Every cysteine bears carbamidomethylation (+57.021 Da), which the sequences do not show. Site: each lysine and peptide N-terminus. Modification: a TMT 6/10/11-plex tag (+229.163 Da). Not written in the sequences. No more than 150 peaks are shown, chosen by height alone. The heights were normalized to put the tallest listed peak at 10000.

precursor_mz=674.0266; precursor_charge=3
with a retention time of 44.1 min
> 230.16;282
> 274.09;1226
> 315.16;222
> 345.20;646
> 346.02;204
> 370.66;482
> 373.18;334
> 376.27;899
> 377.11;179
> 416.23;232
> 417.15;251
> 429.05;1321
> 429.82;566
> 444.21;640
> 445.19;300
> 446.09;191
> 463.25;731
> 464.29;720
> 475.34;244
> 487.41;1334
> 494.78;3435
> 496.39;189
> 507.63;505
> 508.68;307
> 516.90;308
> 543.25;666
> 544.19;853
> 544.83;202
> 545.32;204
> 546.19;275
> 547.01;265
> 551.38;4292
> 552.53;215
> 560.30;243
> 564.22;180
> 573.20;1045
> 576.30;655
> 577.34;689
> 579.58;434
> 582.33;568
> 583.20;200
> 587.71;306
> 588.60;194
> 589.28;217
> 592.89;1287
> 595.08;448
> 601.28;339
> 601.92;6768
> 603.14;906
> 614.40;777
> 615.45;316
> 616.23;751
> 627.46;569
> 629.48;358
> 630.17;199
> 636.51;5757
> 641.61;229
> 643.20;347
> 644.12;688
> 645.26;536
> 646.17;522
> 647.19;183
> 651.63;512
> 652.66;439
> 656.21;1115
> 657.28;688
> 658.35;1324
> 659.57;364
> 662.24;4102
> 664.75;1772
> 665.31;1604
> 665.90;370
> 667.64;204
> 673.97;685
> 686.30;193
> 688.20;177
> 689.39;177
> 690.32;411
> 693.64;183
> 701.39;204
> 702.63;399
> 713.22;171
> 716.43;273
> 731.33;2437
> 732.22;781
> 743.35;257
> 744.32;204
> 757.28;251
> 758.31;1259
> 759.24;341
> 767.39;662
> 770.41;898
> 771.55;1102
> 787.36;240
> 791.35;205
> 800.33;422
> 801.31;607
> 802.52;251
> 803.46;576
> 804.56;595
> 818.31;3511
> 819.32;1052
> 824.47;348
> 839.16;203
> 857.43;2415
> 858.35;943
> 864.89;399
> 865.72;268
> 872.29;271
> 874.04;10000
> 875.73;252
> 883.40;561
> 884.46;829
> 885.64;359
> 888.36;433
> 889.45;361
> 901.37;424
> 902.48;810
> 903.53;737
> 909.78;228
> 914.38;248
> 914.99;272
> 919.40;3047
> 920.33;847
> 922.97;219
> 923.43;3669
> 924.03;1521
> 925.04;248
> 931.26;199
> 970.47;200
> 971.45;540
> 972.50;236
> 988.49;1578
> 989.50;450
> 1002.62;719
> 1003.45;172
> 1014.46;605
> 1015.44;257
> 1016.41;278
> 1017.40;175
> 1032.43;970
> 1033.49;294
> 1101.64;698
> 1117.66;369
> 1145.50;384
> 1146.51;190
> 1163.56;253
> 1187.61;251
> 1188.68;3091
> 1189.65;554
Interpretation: ELAASGVMLTSDENVVR, 99%
Modified residues: only the fixed ones
Molecular formula: C82[13C]4H147N22[15N]O30S
Calculated mass: 2019.0509 Da
Matched intensity: 51%
Bond coverage: 12 of 16
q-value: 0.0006
Protein match: Protein HflK (hflK, P0ABC8)
Protein positions: 142-158
Species: Escherichia coli
Observed mass: 2019.058 Da
Order taken from the database: E1-A3, G6-V7, E13-N14
Peak identities:
274.09	y2
373.18	y3
444.21	a2
494.78	b8++
543.25	b3
551.38	b9++
573.20	y10-H2O++
592.89	b10-H2O++
601.92	b10++
614.40	b4
615.45	b4 iso1
616.23	y5
636.51	b11-H2O++
701.39	b5
731.33	y6
732.22	y6 iso1
758.31	b6 or b13-H2O++
800.33	y7-H2O
818.31	y7
819.32	y7 iso1
857.43	b7
858.35	b7 iso1
874.04	b15++
919.40	y8
920.33	y8 iso1
923.43	b16++
988.49	b8
989.50	b8 iso1
1032.43	y9
1033.49	y9 iso1
1101.64	b9
1163.56	y10

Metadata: Sample organism: Escherichia coli. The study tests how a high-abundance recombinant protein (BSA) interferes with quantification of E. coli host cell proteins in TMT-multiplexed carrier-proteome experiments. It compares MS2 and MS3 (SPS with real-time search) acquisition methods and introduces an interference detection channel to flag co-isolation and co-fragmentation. Proteins were subjected to digestion with trypsin. These are CID spectra acquired on Orbitrap Fusion. Fragments were measured at unit resolution, so match them within 0.5 m/z.